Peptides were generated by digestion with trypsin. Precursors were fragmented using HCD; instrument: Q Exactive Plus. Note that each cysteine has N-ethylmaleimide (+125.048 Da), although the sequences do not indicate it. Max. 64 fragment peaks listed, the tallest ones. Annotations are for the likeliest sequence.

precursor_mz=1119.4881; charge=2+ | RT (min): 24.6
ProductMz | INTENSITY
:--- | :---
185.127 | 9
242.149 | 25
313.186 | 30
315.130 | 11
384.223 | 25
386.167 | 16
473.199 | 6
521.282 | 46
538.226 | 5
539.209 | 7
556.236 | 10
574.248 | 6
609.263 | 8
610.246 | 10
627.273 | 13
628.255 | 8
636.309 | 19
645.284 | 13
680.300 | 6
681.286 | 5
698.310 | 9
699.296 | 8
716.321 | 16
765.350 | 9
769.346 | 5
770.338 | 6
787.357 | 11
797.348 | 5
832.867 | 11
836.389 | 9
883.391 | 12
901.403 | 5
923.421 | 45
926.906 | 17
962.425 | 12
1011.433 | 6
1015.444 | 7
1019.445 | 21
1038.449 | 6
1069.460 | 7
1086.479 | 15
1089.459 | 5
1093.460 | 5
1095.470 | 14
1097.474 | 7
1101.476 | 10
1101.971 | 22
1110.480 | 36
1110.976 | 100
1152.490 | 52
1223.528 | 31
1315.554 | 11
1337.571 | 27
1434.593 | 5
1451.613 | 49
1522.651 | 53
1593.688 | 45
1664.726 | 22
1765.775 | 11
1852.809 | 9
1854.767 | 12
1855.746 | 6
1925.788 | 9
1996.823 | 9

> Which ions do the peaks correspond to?
185.127 (y1 +R(+10.01)), 242.149 (y2 +G), 313.186 (y3 +A), 384.223 (y4 +A), 521.282 (y5 +H), 636.309 (y6 +D), 765.350 (y7 +E), 836.389 (y8 +A), 923.421 (y9 +S), 1038.449 (y10 +D), 1095.470 (y11 +G), 1152.490 (y12 +G), 1223.528 (y13 +A), 1337.571 (y14 +N), 1451.613 (y15 +N), 1522.651 (y16 +A), 1593.688 (y17 +A), 797.348 (y17^2), 1664.726 (y18 +A), 832.867 (y18^2), 1765.775 (y19 +T), 883.391 (y19^2), 1852.809 (y20 +S), 926.906 (y20^2), 962.425 (y21^2 +A), 1019.445 (y22^2 +N), 315.130 (b3 +AEN), 386.167 (b4 +A), 473.199 (b5 +S), 574.248 (b6 +T), 645.284 (b7 +A), 716.321 (b8 +A), 787.357 (b9 +A), 901.403 (b10 +N), 1015.444 (b11 +N), 1086.479 (b12 +A), 1315.554 (b15 +GGD), 1925.788 (b21), 1996.823 (b22 +A), 1434.593 (y15-17), 556.236 (b6-18), 627.273 (b7-18), 628.255 (b7-17), 698.310 (b8-18), 699.296 (b8-17), 769.346 (b9-18), 770.338 (b9-17), 1069.460 (b12-17), 1110.480 (precursor-18^2), 1110.976 (precursor-17^2)

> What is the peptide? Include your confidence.
AENASTAAANNAGGDSAEDHAAGR(+10.01)
Estimated confidence: 0.99

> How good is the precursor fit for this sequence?
Referenced to the computed m/z of 1119.4857, the error is +2.1 ppm.

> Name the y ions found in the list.
y1, y2, y3, y4, y5, y6, y7, y8, y9, y10, y11, y12, y13, y14, y15, y16, y17, y18, y19, y20, y21 and y22.

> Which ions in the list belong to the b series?
b3, b4, b5, b6, b7, b8, b9, b10, b11, b12, b15, b21 and b22.

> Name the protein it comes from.
Aspartate--tRNA ligase, cytoplasmic (AspRS, Q7K0E6), residues 33 to 56.